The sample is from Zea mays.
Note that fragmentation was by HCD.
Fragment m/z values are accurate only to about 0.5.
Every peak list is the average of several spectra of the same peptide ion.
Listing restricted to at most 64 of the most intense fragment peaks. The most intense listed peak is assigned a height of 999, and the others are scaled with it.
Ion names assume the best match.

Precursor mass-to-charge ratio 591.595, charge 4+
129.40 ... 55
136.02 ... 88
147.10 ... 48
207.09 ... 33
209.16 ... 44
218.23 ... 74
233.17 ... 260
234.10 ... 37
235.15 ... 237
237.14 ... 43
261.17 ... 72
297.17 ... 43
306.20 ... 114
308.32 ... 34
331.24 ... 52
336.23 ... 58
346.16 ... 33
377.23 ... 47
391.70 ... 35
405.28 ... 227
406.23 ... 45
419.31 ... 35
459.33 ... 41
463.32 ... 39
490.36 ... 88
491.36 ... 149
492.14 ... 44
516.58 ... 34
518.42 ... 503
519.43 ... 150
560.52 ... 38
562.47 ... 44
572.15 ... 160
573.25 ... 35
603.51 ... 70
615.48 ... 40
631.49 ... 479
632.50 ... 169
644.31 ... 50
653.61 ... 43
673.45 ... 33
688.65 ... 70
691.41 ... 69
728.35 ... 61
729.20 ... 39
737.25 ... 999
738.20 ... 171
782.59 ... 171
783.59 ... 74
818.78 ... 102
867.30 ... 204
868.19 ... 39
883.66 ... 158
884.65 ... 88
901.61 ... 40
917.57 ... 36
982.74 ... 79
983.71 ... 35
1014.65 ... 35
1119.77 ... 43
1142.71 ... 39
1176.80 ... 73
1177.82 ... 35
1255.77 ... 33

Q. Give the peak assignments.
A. Y immonium = 136.02 | y1 = 147.10 | y2 = 218.23 | b2 = 235.15 | b3 = 306.20 | y3 = 331.24 | b4 = 405.28 | b4 isotope = 406.23 | y4 = 459.33 | a5 = 490.36 | b5 = 518.42 | b5 isotope = 519.43 | a6 = 603.51 | b6 = 631.49 | b6 isotope = 632.50 | y13 2+ = 688.65 | b13 2+ = 691.41 | y14 2+ = 737.25 | y7 = 782.59 | y7 isotope = 783.59 | y15 2+ = 818.78 | y16 2+ = 867.30 | y8 = 883.66 | y8 isotope = 884.65 | y9 = 982.74 | y9 isotope = 983.71 | y10 = 1119.77 | y11 = 1176.80 | y11 isotope = 1177.82

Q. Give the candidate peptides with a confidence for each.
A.
1. PHAVLIPYPAQGHVTPLLQLAK	very high

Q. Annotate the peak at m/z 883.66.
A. Identity of m/z 883.66: y8 - the last 8 residues (TPLLQLAK), charge 1+.

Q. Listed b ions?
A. b2, b3, b4, b5, b6 and b13.

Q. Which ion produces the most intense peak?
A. The peak at m/z 737.25 belongs to y14 2+, i.e. the last 14 residues (PAQGHVTPLLQLAK), charge 2+.